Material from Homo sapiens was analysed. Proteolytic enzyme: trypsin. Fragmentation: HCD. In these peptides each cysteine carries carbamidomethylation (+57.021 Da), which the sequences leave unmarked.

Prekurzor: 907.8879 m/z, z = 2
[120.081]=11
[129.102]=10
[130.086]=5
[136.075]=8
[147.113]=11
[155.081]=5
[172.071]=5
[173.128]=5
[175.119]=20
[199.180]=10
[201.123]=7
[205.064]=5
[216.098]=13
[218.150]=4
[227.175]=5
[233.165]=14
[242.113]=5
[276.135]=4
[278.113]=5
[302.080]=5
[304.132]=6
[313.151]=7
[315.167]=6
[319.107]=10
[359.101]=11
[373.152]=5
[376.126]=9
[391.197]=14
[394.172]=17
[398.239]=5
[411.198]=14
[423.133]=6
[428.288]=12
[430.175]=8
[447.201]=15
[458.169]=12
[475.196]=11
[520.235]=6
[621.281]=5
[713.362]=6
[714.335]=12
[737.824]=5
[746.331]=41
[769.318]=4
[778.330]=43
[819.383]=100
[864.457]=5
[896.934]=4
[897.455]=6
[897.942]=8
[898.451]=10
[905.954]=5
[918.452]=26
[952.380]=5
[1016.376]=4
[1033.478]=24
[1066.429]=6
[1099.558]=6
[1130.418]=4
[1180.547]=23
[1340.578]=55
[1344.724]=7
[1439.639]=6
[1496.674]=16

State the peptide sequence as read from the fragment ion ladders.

Precursor: m/z 907.8879; charge: 2+; neutral mass: 1813.761 Da.

From a start of water plus a proton (19.018), the y ions read from the C-terminal end:
y1 175.119: +156.101 = R
y3 391.197: +216.078 = possibly D + T, or E + S (order not shown)
y4 520.235: +129.038 = E
y5 621.281: +101.046 = T
y7 819.383: +198.102 = possibly P + T (order not shown)
y8 918.452: +99.069 = V
y9 1033.478: +115.026 = D
y10 1180.547: +147.069 = F
y11 1340.578: +160.031 = C(+57.02)
y12 1439.639: +99.061 = V
y13 1496.674: +57.035 = G
From: last y ion; to: whole peptide (MH+); difference: 318.09 = residues left unassigned

b ladder (N-terminus first), start = proton (1.007):
b2 172.071: +171.064 = possibly G + N (order not shown)
b3 319.107: +147.036 = M(+15.99)
b4 376.126: +57.019 = G
b5 475.196: +99.070 = V

These singly charged ions give only part of the sequence: {171.064}M(ox)GVCFDV{198.102}TE{216.078}R.

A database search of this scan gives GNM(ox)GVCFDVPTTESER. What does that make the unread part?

171.064: GN, 171.064 by calculation
198.102: PT, 198.100 by calculation
216.078: SE, 216.075 by calculation
The peptide's calculated mass is 1813.761 Da.

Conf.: 0.99
Fragment matches: 120.081 [F immonium], 172.071 [b2+], 175.119 [y1+], 205.064 [internal M(ox)G], 302.080 [b3-NH3+], 304.132 [internal M(ox)GV], 319.107 [b3+], 359.101 [b4-NH3+], 376.126 [b4+], 391.197 [y3+], 411.198 [b5-CH4SO+], 423.133 [internal CFD], 447.201 [a5+], 458.169 [b5-NH3+], 475.196 [b5+], 520.235 [y4+], 621.281 [y5+], 819.383 [y7+], 918.452 [y8+], 1033.478 [y9+], 1180.547 [y10+], 1340.578 [y11+], 1439.639 [y12+], 1496.674 [y13+]